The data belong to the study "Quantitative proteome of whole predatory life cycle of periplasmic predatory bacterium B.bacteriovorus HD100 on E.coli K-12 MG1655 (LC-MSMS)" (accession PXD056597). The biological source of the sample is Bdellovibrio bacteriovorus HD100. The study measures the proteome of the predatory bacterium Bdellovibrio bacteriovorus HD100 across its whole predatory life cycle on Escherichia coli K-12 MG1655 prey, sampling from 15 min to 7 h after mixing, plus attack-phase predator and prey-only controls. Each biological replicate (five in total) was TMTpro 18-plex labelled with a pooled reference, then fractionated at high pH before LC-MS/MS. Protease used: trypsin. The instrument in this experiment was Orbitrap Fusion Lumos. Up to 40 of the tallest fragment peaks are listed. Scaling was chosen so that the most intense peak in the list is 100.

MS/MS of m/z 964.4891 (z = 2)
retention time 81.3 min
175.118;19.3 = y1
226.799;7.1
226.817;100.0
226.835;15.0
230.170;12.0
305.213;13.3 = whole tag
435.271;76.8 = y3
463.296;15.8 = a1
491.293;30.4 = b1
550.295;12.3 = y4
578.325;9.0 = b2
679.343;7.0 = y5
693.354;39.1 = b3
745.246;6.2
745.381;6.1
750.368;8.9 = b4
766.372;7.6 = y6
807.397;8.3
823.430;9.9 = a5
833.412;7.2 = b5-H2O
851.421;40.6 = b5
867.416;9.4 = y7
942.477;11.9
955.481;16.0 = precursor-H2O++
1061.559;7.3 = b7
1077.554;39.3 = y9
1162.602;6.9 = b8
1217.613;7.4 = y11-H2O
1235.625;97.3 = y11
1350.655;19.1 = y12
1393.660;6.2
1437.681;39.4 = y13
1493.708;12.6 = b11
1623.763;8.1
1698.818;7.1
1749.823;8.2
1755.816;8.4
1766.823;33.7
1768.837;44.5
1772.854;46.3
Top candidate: (tmtpro)-WSDGTPLTSEDFLR
Match confidence: 99%
Molecular formula: C80[13C]7H131N19[15N]2O28 | Error: -0.6 ppm | Protein match: ABC-type dipeptide/oligopeptide/nickel transport systems (oppA, Q6MLN5) | Location: 89-102 | Organism: Bdellovibrio bacteriovorus